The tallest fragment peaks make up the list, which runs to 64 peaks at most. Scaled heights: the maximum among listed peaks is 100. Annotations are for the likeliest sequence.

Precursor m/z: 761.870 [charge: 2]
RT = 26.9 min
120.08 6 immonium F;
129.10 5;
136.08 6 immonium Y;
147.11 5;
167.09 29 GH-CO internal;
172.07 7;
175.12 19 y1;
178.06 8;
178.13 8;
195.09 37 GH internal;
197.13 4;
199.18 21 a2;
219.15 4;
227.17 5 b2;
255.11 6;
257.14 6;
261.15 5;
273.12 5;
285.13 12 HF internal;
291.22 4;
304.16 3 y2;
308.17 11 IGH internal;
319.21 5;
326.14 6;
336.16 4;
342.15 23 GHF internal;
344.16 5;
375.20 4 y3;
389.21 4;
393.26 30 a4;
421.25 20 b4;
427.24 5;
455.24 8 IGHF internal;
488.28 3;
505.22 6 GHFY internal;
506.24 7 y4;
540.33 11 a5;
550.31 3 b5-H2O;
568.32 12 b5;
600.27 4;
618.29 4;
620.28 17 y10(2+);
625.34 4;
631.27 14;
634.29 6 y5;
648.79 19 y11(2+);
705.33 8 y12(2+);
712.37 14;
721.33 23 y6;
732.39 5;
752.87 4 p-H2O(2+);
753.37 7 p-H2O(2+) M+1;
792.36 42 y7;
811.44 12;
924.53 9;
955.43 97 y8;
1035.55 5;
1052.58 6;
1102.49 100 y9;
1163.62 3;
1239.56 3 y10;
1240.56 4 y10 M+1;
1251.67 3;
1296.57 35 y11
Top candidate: IIGHFYASQMAQ[Deamidated]R
Probability: 90%
Competing matches: none close
Modified residues: deamidation on Q12; Molecular formula: C68H103N19O19S; Calculated mass: 1521.7398 Da; Matched intensity: 78%; Bonds covered: 12 of 12; Organism: Homo sapiens; Measured neutral mass: 1521.725 Da; Residues whose order the peaks leave open: none

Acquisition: The sample originates from Homo sapiens. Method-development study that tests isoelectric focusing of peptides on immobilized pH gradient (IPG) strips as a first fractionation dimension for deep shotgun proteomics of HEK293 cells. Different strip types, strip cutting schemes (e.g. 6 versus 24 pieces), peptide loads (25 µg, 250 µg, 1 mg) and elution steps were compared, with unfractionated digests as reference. Conditions of this sample: run type: fraction series; strain: HEK293; material: cells; dose: 1 mg peptide; fraction: 06. Protein cleavage by trypsin. Tandem mass spectra were obtained by HCD.